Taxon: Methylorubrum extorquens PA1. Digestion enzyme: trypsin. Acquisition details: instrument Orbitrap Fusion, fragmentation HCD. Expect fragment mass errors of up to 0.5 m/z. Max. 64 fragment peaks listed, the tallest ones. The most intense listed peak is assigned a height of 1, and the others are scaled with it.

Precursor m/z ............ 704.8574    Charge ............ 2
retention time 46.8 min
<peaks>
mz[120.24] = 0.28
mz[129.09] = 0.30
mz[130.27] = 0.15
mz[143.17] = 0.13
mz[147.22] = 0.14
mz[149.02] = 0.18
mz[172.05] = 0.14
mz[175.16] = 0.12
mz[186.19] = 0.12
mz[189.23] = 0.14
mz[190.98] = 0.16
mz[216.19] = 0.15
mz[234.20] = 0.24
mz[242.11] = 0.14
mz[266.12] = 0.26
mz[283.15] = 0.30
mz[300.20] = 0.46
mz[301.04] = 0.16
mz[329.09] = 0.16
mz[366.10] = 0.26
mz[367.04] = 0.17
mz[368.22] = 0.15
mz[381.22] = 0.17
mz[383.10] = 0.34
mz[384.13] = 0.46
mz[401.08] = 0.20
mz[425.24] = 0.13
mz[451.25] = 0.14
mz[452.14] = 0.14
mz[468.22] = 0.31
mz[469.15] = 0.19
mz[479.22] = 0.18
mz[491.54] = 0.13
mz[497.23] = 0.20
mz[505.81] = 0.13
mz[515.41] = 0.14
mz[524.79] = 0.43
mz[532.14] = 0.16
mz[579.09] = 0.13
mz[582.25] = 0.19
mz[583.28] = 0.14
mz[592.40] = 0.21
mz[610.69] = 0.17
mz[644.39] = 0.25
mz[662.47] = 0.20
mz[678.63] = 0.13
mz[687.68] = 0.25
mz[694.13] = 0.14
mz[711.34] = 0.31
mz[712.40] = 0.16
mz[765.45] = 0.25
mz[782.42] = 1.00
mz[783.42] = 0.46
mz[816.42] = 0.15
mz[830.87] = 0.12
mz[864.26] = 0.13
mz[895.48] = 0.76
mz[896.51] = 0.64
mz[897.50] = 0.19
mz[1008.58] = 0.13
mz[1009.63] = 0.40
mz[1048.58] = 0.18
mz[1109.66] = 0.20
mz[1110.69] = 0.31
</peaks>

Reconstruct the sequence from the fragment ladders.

The precursor ion at m/z 704.8574 carries charge 2+, so its neutral mass is 1407.700 Da.

The y ions, taken from the C-terminus, build up from water plus a proton (19.018):
y1 147.22: +128.20 = K/Q
y2 234.20: +86.98 = S
y3 381.22: +147.02 = F
y4 468.22: +87.00 = S
y5 582.25: +114.03 = N
y6 711.34: +129.09 = E
y7 782.42: +71.08 = A
y8 895.48: +113.06 = L/I
y9 1008.58: +113.10 = L/I
y10 1109.66: +101.08 = T
MH+ - last y ion: 299.05 = tentatively L/I + W, order unknown

The b series is read from the N-terminus and starts from a proton (1.007):
b2 172.05: +171.04 = tentatively G + N, order unknown
b3 300.20: +128.15 = K/Q
b4 401.08: +100.88 = T

Together the steps give [171.04](K/Q)TLLAENSFS(K/Q), with each open stretch written as its mass. L = Leu or Ile.

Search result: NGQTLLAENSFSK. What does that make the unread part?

The gap of 171.04 is NG, calculated 171.064.
Peptide mass: 1407.699 Da (calculated).

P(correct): 99%
Peaks accounted for:
y1 +K: 147.22
y2 +S: 234.20
y3 +F: 381.22
y4 +S: 468.22
y5 +N: 582.25
y6 +E: 711.34
y7 +A: 782.42
y8 +L: 895.48
y9 +L: 1008.58
y10 +T: 1109.66
b2 +NG: 172.05
b3 +Q: 300.20
b4 +T: 401.08
y1-18: 129.09
y2-18: 216.19
y4-17: 451.25
b3-17: 283.15
b4-18: 383.10
b4-17: 384.13
b5-17: 497.23
imm. F: 120.24
y6 13C: 712.40
y7 13C: 783.42